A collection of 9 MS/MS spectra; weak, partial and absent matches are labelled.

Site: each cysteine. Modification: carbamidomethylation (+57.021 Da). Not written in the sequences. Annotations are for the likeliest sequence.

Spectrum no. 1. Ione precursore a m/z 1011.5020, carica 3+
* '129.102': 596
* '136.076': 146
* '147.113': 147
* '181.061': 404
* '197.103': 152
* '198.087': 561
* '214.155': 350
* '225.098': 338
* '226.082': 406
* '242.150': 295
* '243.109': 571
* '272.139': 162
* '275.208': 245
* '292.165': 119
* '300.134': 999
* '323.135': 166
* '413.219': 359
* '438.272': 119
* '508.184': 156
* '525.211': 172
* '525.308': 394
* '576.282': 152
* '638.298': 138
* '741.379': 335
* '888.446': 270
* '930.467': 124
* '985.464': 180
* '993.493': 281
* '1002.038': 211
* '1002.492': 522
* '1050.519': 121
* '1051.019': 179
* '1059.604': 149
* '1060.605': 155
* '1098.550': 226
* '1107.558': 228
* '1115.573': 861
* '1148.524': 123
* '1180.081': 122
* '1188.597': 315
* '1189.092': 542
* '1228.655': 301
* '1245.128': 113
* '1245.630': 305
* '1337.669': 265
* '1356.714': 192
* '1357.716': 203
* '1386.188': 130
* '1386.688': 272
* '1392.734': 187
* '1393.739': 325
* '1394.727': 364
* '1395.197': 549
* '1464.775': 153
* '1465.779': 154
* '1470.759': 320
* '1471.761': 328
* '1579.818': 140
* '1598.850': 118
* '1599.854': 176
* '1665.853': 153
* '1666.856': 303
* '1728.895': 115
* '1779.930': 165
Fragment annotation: none made
Leading candidate: no confident match

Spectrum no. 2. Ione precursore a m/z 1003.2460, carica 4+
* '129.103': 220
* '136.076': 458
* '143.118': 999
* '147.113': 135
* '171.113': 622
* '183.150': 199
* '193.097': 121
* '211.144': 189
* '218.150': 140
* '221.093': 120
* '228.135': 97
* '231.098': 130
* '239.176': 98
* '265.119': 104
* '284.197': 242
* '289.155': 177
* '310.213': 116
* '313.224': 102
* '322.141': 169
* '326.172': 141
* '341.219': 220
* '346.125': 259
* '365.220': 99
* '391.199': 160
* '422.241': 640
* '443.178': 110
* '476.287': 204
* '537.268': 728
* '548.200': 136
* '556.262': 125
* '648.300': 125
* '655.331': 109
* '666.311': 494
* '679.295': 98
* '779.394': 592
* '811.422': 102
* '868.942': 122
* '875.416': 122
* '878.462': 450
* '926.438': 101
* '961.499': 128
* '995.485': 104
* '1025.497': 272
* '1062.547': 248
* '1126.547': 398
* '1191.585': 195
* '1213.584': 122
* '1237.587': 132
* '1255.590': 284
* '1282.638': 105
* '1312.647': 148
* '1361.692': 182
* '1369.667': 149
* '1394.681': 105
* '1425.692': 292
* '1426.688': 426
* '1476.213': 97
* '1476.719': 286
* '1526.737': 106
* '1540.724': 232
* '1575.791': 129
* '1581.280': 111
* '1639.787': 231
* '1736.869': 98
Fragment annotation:
147.113  y1 +K
218.150  y2 +A
365.220  y3 +F
422.241  y4 +G
537.268  y5 +N[+0.9840]
666.311  y6 +E
779.394  y7 +L
878.462  y8 +V
1025.497  y9 +M[+15.9949]
1126.547  y10 +T
1255.590  y11 +E
1425.692  y13 +GL
1540.724  y14 +D
1639.787  y15 +V
1426.688  y27++
1476.213  y28++ +V
1581.280  y30++ +PI
171.113  b2 +GI
284.197  b3 +L
341.219  b4 +G
129.103  y1-H2O
648.300  y6-H2O
961.499  y9-CH4SO
1062.547  y10-CH4SO
1191.585  y11-CH4SO
1237.587  y11-H2O
1361.692  y13-CH4SO
1476.719  y14-CH4SO
1575.791  y15-CH4SO
1394.681  y27-CH4SO++
1312.647  b26-H2O++
143.118  a2
313.224  a4
183.150  internal-PI-CO
193.097  internal-GY-CO
211.144  internal-PI
221.093  internal-GY
231.098  internal-TE
265.119  internal-YT
310.213  internal-PIV
322.141  internal-GYT
326.172  internal-DPI
346.125  internal-TED
443.178  internal-TEDP
136.076  imm Y
Leading candidate: GILGYTEDPIVSSDIKGNSHSSIVDGLETM[+15.9949]VLEN[+0.9840]GFAK
Certainty: confident, 99%
Other contenders: nothing close

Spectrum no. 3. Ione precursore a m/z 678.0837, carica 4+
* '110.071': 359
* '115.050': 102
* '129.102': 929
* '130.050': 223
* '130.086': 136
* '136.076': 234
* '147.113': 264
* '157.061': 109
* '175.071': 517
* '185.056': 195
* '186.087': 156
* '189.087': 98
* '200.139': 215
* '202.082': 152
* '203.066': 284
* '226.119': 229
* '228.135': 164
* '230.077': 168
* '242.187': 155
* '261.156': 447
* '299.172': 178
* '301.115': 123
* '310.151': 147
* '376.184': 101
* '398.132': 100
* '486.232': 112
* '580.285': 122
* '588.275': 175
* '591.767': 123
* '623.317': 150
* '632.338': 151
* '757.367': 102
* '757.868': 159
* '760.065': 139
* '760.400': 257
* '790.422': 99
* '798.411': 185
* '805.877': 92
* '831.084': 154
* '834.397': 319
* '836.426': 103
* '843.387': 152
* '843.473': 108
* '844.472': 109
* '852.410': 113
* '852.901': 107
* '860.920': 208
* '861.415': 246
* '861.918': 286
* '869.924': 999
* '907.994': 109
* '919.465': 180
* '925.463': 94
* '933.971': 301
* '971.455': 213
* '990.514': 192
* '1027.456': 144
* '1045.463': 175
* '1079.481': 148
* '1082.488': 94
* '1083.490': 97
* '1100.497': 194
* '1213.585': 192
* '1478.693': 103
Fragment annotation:
147.113  y1 +K
261.156  y2 +N
376.184  y3 +D
632.338  y5 +QK
834.397  y7 +SD
1100.497  y9 +EH
1213.585  y10 +L
757.367  y13++ +SNV
580.285  y15+++ +PQ
933.971  y16++ +K
990.514  y17++ +L
760.065  y20+++ +ANI
798.411  y21+++ +N[+0.9840]
836.426  y22+++ +N
203.066  b2 +DS
843.387  b8
129.102  y1-H2O
130.086  y1-NH3
1082.488  y9-H2O
925.463  y16-NH3++
185.056  b2-H2O
861.415  b16-NH3++
175.071  a2
186.087  internal-AN
200.139  internal-NI-CO
202.082  internal-SN
226.119  internal-PQ
228.135  internal-NI
230.077  internal-NN[+0.9840]
242.187  internal-LK
299.172  internal-ANI
301.115  internal-NN[+0.9840]A
486.232  internal-QKDN
110.071  imm H
757.868  y13++ M+1
760.400  y20+++ M+1
861.918  b16-NH3++ M+1
1083.490  y9-H2O M+1
Leading candidate: DSNN[+0.9840]ANILKPQSNVLEHSDQKDNK
Certainty: doubtful, 35%
Other contenders: DSNNAN[+0.9840]ILKPQSNVLEHSDQKDNK [doubtful, 35%]; DSN[+0.9840]NANILKPQSNVLEHSDQKDNK [doubtful, 25%]

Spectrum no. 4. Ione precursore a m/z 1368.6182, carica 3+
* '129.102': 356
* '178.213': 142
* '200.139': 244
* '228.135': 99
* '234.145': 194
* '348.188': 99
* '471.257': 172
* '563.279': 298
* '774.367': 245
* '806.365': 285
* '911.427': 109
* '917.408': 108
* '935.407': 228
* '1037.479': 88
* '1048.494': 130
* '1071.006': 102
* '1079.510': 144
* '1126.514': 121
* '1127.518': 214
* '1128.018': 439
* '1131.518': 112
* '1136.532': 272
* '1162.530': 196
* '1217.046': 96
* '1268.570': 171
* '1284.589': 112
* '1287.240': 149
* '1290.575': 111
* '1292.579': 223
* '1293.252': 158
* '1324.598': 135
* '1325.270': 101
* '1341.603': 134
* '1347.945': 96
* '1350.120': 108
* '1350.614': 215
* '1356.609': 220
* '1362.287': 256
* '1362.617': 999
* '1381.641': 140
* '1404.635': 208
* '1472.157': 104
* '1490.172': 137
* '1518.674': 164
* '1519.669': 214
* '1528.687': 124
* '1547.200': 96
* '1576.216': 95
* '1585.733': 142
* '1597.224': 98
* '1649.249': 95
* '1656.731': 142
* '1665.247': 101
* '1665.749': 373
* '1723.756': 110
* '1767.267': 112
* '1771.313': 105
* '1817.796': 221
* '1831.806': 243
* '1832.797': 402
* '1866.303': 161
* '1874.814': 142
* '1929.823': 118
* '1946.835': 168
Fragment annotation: none made
Leading candidate: no peptide assigned

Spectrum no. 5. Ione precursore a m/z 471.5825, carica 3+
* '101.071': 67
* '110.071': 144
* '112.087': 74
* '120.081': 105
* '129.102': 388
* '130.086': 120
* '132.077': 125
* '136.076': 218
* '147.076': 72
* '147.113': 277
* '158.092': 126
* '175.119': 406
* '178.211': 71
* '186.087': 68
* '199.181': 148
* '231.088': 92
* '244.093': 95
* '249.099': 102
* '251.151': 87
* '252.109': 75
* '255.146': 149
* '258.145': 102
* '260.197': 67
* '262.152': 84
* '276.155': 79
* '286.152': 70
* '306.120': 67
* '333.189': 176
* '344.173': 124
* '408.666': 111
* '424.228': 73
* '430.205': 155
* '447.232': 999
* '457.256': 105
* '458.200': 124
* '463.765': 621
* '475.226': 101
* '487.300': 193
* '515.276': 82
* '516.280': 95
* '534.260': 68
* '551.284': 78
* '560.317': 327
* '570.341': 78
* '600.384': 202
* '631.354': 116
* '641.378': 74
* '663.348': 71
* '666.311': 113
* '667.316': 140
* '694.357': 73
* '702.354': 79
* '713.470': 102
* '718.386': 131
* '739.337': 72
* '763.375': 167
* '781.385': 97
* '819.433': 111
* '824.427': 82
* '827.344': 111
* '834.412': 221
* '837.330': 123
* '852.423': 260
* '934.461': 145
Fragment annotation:
175.119  y1 +R
262.152  y2 +S
333.189  y3 +A
447.232  y4 +N
560.317  y5 +I
631.354  y6 +A
718.386  y7 +S
819.433  y8 +T
934.461  y9 +N[+0.9840]
694.357  b6
781.385  b7 +S
852.423  b8 +A
158.092  y1-NH3
430.205  y4-NH3
763.375  b7-H2O
834.412  b8-H2O
199.181  a2
824.427  a8
186.087  internal-NA
252.109  internal-NH
110.071  imm H
112.087  imm R-NH3
Leading candidate: IINHN[+0.9840]TSAINASR at M+1
Certainty: fairly confident, 85%
Other contenders: IIN[+0.9840]HNTSAINASR at M+1 [doubtful, 15%]

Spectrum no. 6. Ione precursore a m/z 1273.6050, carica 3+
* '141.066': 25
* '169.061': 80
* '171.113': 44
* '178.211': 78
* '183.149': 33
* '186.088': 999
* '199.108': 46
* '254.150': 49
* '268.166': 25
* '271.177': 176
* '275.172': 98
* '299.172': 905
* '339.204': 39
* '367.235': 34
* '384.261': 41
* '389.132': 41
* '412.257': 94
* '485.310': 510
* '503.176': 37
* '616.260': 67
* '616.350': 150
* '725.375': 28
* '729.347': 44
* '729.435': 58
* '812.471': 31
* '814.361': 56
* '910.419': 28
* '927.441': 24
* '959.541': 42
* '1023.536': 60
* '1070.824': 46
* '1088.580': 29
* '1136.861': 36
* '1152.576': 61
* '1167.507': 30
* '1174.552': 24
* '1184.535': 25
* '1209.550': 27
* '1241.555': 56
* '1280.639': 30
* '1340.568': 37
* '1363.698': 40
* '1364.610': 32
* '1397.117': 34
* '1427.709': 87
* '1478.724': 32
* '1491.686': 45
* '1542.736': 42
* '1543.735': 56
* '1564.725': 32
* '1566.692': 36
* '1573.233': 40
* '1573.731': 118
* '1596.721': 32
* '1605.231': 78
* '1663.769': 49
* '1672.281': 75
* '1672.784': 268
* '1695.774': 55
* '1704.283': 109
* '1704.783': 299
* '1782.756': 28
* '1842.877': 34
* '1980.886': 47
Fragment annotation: none made
Leading candidate: unknown

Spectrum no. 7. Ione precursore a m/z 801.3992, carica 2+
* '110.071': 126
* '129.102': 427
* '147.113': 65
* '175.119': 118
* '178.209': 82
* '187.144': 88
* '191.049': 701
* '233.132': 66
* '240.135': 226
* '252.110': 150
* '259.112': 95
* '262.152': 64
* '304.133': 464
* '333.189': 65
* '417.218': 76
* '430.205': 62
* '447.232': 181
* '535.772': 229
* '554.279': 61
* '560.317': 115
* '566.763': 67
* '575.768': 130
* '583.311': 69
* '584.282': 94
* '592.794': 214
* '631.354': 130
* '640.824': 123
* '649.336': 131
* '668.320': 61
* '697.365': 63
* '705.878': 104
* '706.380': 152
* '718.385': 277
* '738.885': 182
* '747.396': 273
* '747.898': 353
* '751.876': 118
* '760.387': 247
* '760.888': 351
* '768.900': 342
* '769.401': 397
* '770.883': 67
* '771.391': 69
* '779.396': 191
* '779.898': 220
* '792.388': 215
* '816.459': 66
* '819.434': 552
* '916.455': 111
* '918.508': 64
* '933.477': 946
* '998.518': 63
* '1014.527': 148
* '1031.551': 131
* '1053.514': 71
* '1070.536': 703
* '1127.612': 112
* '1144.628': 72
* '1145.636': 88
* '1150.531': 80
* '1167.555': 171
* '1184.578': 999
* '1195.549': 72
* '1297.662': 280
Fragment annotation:
175.119  y1 +R
262.152  y2 +S
333.189  y3 +A
447.232  y4 +N
560.317  y5 +I
631.354  y6 +A
718.385  y7 +S
819.434  y8 +T
933.477  y9 +N
1070.536  y10 +H
535.772  y10++
1184.578  y11 +N
592.794  y11++
1297.662  y12 +I
649.336  y12++
705.878  y13++ +I
430.205  y4-NH3
916.455  y9-NH3
1053.514  y10-NH3
1167.555  y11-NH3
584.282  y11-NH3++
640.824  y12-NH3++
697.365  y13-NH3++
252.110  internal-NH
110.071  imm H
706.380  y13++ M+1
Leading candidate: [+42.0106]-M[+15.9949]IINHNTSAINASR at M+2
Certainty: confident, 99%
Other contenders: nothing close

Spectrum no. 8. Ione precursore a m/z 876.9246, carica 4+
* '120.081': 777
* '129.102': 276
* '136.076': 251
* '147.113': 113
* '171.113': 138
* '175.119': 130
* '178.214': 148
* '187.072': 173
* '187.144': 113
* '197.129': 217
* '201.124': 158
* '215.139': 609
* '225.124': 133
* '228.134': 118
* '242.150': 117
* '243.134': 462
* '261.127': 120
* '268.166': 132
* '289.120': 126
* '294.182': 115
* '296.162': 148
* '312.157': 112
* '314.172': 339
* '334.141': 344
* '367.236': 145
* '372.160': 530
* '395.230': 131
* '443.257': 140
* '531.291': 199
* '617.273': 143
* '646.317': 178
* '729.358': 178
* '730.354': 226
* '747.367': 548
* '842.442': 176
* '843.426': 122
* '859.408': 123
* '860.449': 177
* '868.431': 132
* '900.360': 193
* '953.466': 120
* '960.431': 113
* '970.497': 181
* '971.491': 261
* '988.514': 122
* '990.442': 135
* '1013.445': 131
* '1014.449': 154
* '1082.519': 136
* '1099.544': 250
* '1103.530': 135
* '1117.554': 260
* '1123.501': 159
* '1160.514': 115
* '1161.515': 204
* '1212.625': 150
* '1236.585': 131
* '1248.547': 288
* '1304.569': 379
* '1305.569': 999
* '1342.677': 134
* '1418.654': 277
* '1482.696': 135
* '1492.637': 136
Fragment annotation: none made
Leading candidate: unknown

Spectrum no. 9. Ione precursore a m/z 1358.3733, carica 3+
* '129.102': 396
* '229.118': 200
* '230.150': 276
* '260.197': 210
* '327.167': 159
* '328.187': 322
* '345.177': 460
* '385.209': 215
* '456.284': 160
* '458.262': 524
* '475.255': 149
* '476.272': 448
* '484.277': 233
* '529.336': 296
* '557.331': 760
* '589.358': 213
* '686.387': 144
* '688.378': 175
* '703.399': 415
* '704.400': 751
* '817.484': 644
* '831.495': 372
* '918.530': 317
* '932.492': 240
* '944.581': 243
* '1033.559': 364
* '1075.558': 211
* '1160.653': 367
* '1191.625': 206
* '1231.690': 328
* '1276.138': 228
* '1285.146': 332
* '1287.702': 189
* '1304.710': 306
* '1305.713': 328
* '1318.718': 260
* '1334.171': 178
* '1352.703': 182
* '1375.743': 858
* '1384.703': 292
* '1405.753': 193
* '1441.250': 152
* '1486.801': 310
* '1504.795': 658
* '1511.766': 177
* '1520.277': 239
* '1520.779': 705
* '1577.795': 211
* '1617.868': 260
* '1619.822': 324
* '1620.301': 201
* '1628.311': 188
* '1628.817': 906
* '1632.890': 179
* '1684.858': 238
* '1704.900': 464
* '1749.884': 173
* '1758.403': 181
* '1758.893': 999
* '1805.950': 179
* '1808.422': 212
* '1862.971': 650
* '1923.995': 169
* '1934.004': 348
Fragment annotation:
260.197  y2 +LK
476.272  y4 +SE
589.358  y5 +L
703.399  y6 +N
831.495  y7 +K
944.581  y8 +I
1160.653  y10 +SE
1231.690  y11 +A
1318.718  y12 +S
1375.743  y13 +G
688.378  y13++
1617.868  y15 +LE
1704.900  y16 +S
1805.950  y17 +T
1862.971  y18 +G
1934.004  y19 +A
1334.171  y25++
1384.703  y26++ +T
1441.250  y27++ +I
1520.277  y29++ +GT
1577.795  y30++ +D
1628.311  y31++ +T
1684.858  y32++ +L
1758.403  y33++ +F
230.150  b2 +TK
345.177  b3 +D
458.262  b4 +L
557.331  b5 +V
704.400  b6 +F
817.484  b7 +L
918.530  b8 +T
1033.559  b9 +D
1191.625  b11 +GT
1304.710  b12 +I
1405.753  b13 +T
1632.890  b15 +VQ
1923.995  b17 +QY
129.102  y1-H2O
1511.766  y29-NH3++
1749.884  y33-NH3++
327.167  b3-H2O
686.387  b6-H2O
1486.801  b14-H2O
529.336  a5
229.118  internal-DL
328.187  internal-DLV
456.284  internal-KDLV
475.255  internal-DLVF
1305.713  b12 M+1
1520.779  y29++ M+1
1628.817  y31++ M+1
1758.893  y33++ M+1
Leading candidate: TKDLVFLTDGTITVQQYNTAGTSLEGSASEIKNLSELK at M+1
Certainty: fairly confident, 90%
Other contenders: nothing close

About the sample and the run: Derived from Borreliella burgdorferi.